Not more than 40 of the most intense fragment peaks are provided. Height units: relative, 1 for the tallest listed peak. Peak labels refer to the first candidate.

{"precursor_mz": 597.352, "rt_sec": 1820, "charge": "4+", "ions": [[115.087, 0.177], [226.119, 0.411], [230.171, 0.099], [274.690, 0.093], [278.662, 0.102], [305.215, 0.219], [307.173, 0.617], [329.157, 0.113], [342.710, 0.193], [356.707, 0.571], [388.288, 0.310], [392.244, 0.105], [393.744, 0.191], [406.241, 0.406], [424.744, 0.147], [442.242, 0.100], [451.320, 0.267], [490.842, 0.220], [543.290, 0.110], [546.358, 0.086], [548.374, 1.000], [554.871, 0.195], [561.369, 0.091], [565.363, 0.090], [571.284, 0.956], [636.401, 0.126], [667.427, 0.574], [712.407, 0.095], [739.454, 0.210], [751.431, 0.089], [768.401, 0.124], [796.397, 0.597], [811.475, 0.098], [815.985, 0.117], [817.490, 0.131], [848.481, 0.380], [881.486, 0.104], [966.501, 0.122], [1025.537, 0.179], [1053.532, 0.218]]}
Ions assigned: 451.320 (y1 +K[TMTpro]), 548.374 (y2 +P), 274.690 (y2²⁺), 490.842 (y3²⁺ +K[TMTpro]), 554.871 (y4²⁺ +Q), 667.427 (y6²⁺ +PQ), 739.454 (y8²⁺ +GS), 329.157 (b3 +RGD), 442.242 (b4 +L), 571.284 (b5 +E), 796.397 (b7 +PQ), 966.501 (b9 +LG), 1053.532 (b10 +S), 546.358 (y4-NH3²⁺), 543.290 (a5), 768.401 (a7), 1025.537 (a10), 226.119 (int. PQ), 561.369 (int. QK[TMTpro]), 305.215 (tag ion)
Candidate peptides:
1. RGDLEPQLGSPQQK[TMTpro]PK[TMTpro] (90%)
Mods: a TMTpro tag on K14 and a TMTpro tag on K16; Calculated monoisotopic mass: 2385.3625 Da; Cleavages seen: 11 of 15; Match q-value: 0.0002; Residues the ladder does not order: R1-D3, P6-Q7, P11-Q12

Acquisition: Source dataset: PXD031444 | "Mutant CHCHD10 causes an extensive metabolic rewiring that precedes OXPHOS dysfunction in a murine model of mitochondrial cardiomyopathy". The sample analysed here came from Mus musculus. The sample: material: heart. Proteins were digested with trypsin. The fragmentation method was HCD, and the measurements were made on Orbitrap Fusion Lumos.